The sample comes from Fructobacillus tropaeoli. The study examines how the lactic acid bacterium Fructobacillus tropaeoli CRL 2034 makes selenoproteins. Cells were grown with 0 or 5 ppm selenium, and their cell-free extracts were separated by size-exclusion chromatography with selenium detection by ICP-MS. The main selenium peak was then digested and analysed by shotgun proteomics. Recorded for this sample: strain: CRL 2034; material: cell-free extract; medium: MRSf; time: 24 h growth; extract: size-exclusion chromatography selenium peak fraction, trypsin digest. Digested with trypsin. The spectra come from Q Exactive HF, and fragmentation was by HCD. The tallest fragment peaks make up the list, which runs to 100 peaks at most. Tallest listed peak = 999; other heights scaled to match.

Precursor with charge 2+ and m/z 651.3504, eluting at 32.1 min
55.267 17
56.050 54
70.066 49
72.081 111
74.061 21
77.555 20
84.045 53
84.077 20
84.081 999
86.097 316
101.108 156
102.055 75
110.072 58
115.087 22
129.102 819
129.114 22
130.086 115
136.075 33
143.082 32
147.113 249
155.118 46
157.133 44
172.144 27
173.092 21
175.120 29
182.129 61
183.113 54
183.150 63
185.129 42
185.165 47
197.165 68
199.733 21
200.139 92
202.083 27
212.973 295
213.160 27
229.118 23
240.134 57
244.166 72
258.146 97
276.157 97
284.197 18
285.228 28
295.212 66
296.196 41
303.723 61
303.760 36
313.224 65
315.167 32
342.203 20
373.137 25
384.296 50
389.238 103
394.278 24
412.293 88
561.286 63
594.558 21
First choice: KALVEAEGDIEK [99%]
PTMs: none
Elemental formula: C56H96N14O21
Mass error: -0.9 ppm
Explained intensity: 74%
Bond coverage: 7 of 11
Protein match: Elongation factor Ts (tsf, A0A3F3GZQ5)
Protein positions: 24-35
Matched peaks: imm(K-NH3) = 84.081, y_1-H2O = 129.102, imm(L/I) = 86.097, y_1 = 147.113, a_1 = 101.108, y_1-NH3 = 130.086, imm(V) = 72.081, y_3 = 389.238, y_2-H2O = 258.146, y_2 = 276.157, b_2 = 200.139, b_4 = 412.293, imm(E) = 102.055, b_3-H2O = 295.212, b_3 = 313.224, y_5 = 561.286, b_2-H2O = 182.129, b_2-NH3 = 183.113, imm(E-H2O) = 84.045, a_4 = 384.296, b_3-NH3 = 296.196, a_3 = 285.228, a_2 = 172.144, internal AEGD = 373.137, b_4-H2O = 394.278, internal LVE = 342.203, internal ALV = 284.197